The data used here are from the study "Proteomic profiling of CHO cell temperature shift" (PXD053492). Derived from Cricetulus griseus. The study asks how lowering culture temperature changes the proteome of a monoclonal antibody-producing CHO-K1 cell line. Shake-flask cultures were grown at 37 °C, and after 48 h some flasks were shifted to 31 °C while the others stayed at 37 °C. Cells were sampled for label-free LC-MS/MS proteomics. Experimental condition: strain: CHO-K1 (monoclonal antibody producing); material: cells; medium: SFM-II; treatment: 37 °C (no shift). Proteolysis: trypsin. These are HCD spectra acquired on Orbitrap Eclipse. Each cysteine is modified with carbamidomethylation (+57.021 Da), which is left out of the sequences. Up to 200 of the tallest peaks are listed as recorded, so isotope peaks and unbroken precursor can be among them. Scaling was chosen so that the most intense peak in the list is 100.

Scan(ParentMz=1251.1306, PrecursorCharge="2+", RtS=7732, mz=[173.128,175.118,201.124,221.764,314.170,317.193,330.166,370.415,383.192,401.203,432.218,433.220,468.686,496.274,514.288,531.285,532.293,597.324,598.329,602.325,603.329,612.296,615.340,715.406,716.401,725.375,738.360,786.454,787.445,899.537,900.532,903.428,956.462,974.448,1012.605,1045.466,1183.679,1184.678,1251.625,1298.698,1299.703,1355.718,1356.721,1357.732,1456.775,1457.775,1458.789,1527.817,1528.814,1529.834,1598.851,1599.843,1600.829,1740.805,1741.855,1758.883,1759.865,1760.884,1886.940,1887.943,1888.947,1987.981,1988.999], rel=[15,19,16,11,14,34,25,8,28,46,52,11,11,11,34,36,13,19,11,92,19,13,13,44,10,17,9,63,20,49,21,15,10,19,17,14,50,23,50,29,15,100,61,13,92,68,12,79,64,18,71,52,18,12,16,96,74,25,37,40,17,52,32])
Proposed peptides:
- SLEALTQCAATGDGNILALAVDAAR, 0.99
PTMs: only the fixed ones
Chemical formula: C104H177N31O38S
Theoretical neutral mass: 2500.2592 Da
Mass error: -5.0 ppm
Fragment assignments: 173.128 a2, 175.118 y1, 201.124 b2, 314.170 int. LEA, 317.193 y3, 330.166 b3, 383.192 b4-H2O, 401.203 b4, 432.218 y4, 433.220 y4 M+1, 496.274 b5-H2O, 514.288 b5, 531.285 y5, 532.293 y5 M+1, 597.324 b6-H2O, 598.329 b6-H2O M+1, 602.325 y6, 603.329 y6 M+1, 615.340 b6, 715.406 y7, 725.375 b7-H2O, 786.454 y8, 899.537 y9, 900.532 y9 M+1, 903.428 b8, 956.462 b9-H2O, 974.448 b9, 1012.605 y10, 1183.679 y12, 1184.678 y12 M+1, 1298.698 y13, 1299.703 y13 M+1, 1355.718 y14, 1356.721 y14 M+1, 1357.732 y14 M+2, 1456.775 y15, 1457.775 y15 M+1, 1458.789 y15 M+2, 1527.817 y16, 1528.814 y16 M+1, 1598.851 y17, 1599.843 y17 M+1, 1741.855 y18-NH3, 1758.883 y18, 1886.940 y19, 1887.943 y19 M+1, 1888.947 y19 M+2, 1987.981 y20, 1988.999 y20 M+1